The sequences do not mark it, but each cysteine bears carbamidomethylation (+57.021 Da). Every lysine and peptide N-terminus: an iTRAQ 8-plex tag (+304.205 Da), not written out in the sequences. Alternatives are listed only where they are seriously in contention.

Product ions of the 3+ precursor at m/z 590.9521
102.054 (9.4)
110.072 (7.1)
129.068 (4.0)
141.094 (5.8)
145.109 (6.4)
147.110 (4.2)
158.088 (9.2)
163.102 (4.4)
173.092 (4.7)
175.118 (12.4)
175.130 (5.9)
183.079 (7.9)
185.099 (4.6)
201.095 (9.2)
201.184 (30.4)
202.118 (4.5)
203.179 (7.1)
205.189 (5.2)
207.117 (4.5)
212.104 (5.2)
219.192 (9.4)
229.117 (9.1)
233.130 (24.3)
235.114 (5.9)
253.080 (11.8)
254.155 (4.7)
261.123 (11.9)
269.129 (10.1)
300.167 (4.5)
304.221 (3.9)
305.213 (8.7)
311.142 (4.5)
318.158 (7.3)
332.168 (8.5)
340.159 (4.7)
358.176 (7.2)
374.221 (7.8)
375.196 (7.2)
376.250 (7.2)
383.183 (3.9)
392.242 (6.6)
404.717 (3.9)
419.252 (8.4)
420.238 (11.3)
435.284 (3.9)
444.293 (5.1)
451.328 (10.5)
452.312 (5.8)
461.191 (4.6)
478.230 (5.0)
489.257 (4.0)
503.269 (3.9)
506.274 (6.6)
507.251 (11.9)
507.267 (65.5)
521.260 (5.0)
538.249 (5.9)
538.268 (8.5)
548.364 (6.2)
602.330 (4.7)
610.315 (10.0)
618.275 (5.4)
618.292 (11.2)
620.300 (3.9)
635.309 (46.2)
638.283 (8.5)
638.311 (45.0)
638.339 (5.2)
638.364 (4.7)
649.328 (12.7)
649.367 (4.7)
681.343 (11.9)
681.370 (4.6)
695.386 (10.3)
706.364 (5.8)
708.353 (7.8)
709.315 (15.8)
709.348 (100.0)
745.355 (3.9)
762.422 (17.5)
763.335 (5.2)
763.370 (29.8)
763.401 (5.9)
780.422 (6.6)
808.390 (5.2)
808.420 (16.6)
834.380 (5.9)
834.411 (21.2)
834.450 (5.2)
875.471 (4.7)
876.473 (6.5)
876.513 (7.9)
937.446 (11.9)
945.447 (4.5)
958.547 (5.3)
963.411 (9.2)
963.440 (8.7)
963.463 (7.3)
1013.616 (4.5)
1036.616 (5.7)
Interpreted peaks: y1 +R 175.118, y3 +AE 375.196, y4 +Y 538.268, y5 +P 635.309, y5^2 318.158, y6 +A 706.364, y7 +G 763.370, y8 +A 834.411, y9 +E 963.463, b1 +S 392.242, b2 +D 507.267, b3 +M 638.311, b4 +A 709.348, b5 +V 808.420, b6 +E 937.446, y3-NH3 358.176, y4-NH3^2 261.123, y5-NH3 618.292, y7-H2O 745.355, y9-H2O 945.447, b2-H2O 489.257, b3-H2O 620.300, a3 610.315, a5 780.422, internal VE 229.117, immonium E 102.054, tag ion 305.213
Candidates: {"SDMAVEAGAPYAER": "99%"}
PTMs: only the fixed ones; Molecular formula: C68[13C]7H119N20[15N]O26S; Theoretical neutral mass: 1769.8561 Da; Measured neutral mass: 1769.834 Da; Order taken from the database: A12-E13

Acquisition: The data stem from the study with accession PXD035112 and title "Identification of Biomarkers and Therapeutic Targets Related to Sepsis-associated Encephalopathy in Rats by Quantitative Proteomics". The sample originates from Rattus norvegicus. Conditions of this sample: strain: Sprague-Dawley; material: whole brain tissue; time: 24 h after surgery; mixed groups: cecal ligation and puncture sepsis and sham surgery. Proteolytic enzyme: trypsin. What were the spectra measured on? TripleTOF 5600.